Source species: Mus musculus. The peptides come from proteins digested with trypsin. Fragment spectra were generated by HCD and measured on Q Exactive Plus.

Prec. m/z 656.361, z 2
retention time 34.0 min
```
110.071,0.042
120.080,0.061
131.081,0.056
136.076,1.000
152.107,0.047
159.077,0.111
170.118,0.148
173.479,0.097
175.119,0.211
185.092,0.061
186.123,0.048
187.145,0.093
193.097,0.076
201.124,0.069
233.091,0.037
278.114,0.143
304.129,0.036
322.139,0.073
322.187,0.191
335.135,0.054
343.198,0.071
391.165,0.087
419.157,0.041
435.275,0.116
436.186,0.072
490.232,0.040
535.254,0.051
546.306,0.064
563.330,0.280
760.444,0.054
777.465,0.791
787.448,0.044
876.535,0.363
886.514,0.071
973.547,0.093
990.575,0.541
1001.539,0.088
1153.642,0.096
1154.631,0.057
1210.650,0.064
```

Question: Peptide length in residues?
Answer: Length: 10 residues.

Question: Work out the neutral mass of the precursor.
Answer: M = (m/z − 1.00728) × 2 = 1310.707 Da.

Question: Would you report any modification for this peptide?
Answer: Yes, record hydroxyisobutyrylation on K6.

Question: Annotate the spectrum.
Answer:
120.080 → imm. F
131.081 → a2
136.076 → imm. Y
159.077 → b2
175.119 → y1
278.114 → YN internal
304.129 → b3-H2O
322.139 → b3
322.187 → y2
335.135 → GYN internal
343.198 → K[+86.0368]Q internal
419.157 → b4-NH3
435.275 → y3
436.186 → b4
535.254 → b5
546.306 → y4-NH3
563.330 → y4
760.444 → y5-NH3
777.465 → y5
876.535 → y6
973.547 → y7-NH3
990.575 → y7
1153.642 → y8
1210.650 → y9

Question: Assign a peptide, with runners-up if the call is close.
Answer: {"TGYNVK[+86.0368]QLFR": "90%"}

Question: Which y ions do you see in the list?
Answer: y1, y2, y3, y4, y5, y6, y7, y8 and y9.

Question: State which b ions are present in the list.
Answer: b2, b3, b4 and b5.